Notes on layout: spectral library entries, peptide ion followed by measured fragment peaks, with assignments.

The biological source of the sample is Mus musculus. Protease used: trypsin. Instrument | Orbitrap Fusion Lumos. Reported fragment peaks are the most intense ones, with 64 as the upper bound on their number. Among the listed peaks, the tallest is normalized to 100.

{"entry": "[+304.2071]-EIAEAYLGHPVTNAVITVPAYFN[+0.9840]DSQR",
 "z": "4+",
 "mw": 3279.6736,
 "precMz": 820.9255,
 "msms": {"110.071": [100, "imm. H"], "120.080": [97, "imm. F"], "136.075": [67, "imm. Y"], "141.102": [31, "PA-CO internal"], "148.831": 13, "148.840": 14, "148.849": 23, "148.851": 29, "148.862": 46, "148.882": 36, "148.892": 25, "148.894": 22, "148.902": 14, "158.092": [16, "y1-NH3"], "159.091": 18, "169.097": [27, "PA internal"], "169.133": [15, "PV-CO internal"], "171.112": [13, "LG internal"], "173.149": 14, "175.119": [54, "y1"], "181.587": 23, "197.128": [26, "PV internal"], "199.071": 17, "216.098": [17, "TN internal"], "230.170": 57, "245.077": 15, "298.177": [14, "PVT internal"], "305.214": [63, "cleaved tag"], "323.224": 38, "332.161": [16, "PAY internal"], "388.287": 29, "390.209": [68, "y3"], "404.284": 13, "406.260": [15, "a1"], "412.218": [19, "PVTN internal"], "418.298": 23, "434.257": [22, "b1"], "451.320": 67, "483.255": [16, "PVTNA internal"], "505.236": [67, "y4"], "547.340": [13, "b2"], "581.361": 24, "618.377": [21, "b3"], "620.263": [47, "y5"], "670.336": 33, "680.430": 23, "747.421": [25, "b4"], "750.305": [11, "y6-NH3"], "767.332": [14, "y6"], "818.457": [58, "b5"], "841.444": [12, "b13-H2O^2+"], "850.452": [16, "b13^2+"], "935.501": [11, "b15^2+"], "946.447": 47, "981.519": [35, "b6"], "1094.604": [41, "b7"], "1098.483": [81, "y9"], "1151.625": [76, "b8"], "1260.688": [50, "a9"], "1268.617": 17, "1288.684": [68, "b9"], "1484.805": [27, "b11"], "1567.843": [42, "b12-H2O"], "1770.932": [68, "b14"]}}
How sure: 99%

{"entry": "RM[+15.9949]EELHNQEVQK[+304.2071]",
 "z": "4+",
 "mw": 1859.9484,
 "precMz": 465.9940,
 "msms": {"110.071": [41, "imm. H"], "120.081": 7, "136.076": 12, "155.081": 5, "158.092": 11, "175.119": 39, "194.647": 5, "217.082": 5, "229.129": 9, "230.170": 18, "243.109": 6, "246.156": 100, "281.680": [5, "y2-NH3^2+"], "289.162": 6, "305.214": [33, "cleaved tag"], "323.225": 13, "376.194": 11, "388.288": 14, "404.283": 16, "447.325": 14, "451.320": [78, "y1"], "468.278": [9, "y5^2+"], "498.230": [11, "b4-CH4SO"], "501.310": 7, "508.341": 5, "548.373": 6, "562.229": [14, "b4"], "562.351": [27, "y2-NH3"], "579.378": [15, "y2"], "581.365": 6, "583.319": 6, "611.314": [18, "b5-CH4SO"], "615.389": 5, "647.318": [5, "a5"], "675.312": [34, "b5"], "684.351": 14, "685.355": 35, "720.378": 7, "748.372": [23, "b6-CH4SO"], "758.359": 6, "770.370": 9, "772.376": 11, "773.378": 19, "774.382": 23, "775.384": 37, "784.377": [19, "a6"], "800.370": 7, "812.371": [42, "b6"], "862.416": [26, "b7-CH4SO"], "879.442": 11, "926.414": [45, "b7"], "943.441": 28, "973.449": 6, "990.475": [17, "b8-CH4SO"], "1026.478": [8, "a8"], "1037.446": [7, "b8-NH3"], "1054.473": [28, "b8"], "1102.490": 7, "1119.517": [9, "b9-CH4SO"], "1138.496": 6, "1155.519": [6, "a9"], "1183.516": [13, "b9"], "1703.950": 10, "1860.001": 30}}
How sure: 99%